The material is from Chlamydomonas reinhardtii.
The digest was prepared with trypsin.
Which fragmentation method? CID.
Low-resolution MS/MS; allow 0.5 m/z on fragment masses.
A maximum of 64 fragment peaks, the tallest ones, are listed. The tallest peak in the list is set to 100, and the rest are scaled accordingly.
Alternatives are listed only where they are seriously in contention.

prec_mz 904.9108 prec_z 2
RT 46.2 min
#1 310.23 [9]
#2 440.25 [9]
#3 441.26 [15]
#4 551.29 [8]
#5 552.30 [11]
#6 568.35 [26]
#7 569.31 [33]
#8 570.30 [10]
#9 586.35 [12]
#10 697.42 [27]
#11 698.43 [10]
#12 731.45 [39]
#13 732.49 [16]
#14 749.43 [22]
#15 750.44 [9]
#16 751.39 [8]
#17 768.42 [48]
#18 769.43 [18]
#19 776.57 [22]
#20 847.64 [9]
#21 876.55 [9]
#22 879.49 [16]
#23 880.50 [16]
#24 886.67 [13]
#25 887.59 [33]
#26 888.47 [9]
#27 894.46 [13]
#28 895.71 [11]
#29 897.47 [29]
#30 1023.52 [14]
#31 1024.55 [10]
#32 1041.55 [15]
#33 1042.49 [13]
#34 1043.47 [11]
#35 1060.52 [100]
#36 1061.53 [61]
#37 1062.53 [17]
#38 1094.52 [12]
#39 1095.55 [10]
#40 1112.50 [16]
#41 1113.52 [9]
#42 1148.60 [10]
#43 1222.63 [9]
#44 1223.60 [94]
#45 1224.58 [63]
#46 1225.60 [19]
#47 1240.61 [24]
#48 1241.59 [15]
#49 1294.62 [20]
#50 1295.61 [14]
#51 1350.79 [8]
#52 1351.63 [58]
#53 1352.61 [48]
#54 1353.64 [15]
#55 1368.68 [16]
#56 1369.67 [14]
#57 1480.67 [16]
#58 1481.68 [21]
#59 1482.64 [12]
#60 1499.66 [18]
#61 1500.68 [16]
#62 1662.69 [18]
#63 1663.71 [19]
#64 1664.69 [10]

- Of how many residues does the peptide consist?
  Its length is 16 residues.

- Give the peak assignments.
  310.23,y2
440.25,b5-18
441.26,y3
551.29,y4-18
552.30,y4-17
568.35,b7-18
569.31,y4
570.30,y4 M+1
586.35,b7
697.42,y5
698.43,y5 M+1
731.45,b8-18
732.49,b8-18 M+1
749.43,b8
768.42,y6
769.43,y6 M+1
776.57,y13^2
876.55,y15^2
879.49,y7-18
894.46,b9-18
897.47,y7
1023.52,b10-18
1024.55,b10-18 M+1
1041.55,b10
1060.52,y8
1061.53,y8 M+1
1094.52,b11-18
1095.55,b11-18 M+1
1112.50,b11
1113.52,b11 M+1
1222.63,b12-18
1223.60,y9
1224.58,y9 M+1
1240.61,b12
1241.59,b12 M+1
1294.62,y10
1295.61,y10 M+1
1350.79,b13-18
1351.63,y11
1352.61,y11 M+1
1368.68,b13
1369.67,b13 M+1
1480.67,y12
1481.68,b14-18
1499.66,b14
1500.68,b14 M+1
1662.69,b15
1663.71,b15 M+1

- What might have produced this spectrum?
  1. GTVAEGAYYEAQQMYK	confident, 99%

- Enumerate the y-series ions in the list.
  y2, y3, y4, y5, y6, y7, y8, y9, y10, y11, y12, y13 and y15.

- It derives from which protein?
  Golgi to ER traffic protein 4 (CHLRE_06g282950v5, A0A2K3DPV5), residues 14 to 29.